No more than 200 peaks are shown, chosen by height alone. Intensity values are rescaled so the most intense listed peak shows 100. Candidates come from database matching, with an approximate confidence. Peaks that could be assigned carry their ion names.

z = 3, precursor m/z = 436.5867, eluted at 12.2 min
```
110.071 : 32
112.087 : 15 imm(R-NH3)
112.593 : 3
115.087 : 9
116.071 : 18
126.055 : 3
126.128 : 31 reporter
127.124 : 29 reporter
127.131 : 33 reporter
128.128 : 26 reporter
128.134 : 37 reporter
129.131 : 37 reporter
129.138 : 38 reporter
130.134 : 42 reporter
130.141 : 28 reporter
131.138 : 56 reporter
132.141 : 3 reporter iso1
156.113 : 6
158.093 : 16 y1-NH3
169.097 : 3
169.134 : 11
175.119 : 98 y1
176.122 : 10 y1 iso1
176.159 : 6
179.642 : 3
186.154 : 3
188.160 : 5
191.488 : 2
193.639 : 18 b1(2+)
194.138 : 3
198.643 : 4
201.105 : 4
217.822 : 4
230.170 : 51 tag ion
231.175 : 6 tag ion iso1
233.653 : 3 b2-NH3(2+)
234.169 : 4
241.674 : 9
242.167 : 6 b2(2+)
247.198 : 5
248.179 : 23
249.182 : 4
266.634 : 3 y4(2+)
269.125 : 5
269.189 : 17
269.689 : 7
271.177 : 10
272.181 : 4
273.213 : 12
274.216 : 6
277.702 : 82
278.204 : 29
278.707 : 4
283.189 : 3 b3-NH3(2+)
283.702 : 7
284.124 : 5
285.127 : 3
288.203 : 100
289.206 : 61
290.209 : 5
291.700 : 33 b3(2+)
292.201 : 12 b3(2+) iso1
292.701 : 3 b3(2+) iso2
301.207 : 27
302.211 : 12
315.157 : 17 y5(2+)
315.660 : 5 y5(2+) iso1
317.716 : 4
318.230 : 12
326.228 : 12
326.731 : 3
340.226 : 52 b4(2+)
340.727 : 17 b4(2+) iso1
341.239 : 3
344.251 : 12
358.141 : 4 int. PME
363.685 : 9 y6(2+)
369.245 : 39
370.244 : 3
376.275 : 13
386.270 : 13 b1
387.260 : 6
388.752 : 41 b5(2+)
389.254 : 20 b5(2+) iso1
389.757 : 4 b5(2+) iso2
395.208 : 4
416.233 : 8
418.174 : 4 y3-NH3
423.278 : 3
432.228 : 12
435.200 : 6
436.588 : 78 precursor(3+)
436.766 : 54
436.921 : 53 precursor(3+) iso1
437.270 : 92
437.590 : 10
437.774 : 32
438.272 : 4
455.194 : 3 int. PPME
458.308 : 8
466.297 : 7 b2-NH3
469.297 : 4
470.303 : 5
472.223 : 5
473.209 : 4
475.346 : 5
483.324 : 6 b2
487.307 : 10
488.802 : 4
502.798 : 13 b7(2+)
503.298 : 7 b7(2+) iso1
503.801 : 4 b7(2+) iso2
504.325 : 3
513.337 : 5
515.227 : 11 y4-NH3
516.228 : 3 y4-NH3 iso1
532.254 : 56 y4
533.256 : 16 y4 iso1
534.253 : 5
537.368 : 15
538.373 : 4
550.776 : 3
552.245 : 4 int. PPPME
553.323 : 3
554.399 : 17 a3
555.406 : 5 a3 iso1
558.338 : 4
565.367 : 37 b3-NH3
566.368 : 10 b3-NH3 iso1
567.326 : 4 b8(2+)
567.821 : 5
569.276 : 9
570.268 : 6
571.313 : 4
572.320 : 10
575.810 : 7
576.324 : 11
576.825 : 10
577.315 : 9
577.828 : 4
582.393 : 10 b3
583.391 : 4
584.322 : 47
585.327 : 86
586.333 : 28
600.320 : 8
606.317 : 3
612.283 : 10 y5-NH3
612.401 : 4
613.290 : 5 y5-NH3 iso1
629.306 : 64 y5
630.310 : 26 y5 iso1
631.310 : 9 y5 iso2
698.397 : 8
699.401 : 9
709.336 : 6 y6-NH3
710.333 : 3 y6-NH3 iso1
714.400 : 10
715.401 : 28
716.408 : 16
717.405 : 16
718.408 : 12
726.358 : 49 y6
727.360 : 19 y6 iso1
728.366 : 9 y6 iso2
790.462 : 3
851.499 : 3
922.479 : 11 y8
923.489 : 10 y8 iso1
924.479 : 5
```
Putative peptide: [+229.1629]-RPVPPPMER
Confidence in the match: 0.99
Other candidates: nothing close
Modified residues: a TMT 6/10/11-plex tag on the N-terminus; Formula: C55[13C]4H99N16[15N]O14S; Theoretical neutral mass: 1306.7383 Da; Error: +0.0 ppm; Share of listed intensity explained: 51%; From protein: GDP-fucose protein O-fucosyltransferase 4 (FUT11, Q495W5); Location: 192-200; Organism: Homo sapiens

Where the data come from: Sample organism: Homo sapiens. Experimental condition: material: vitreous humor. Peptides were generated by digestion with trypsin. Data were collected with HCD fragmentation on Orbitrap Exploris 480.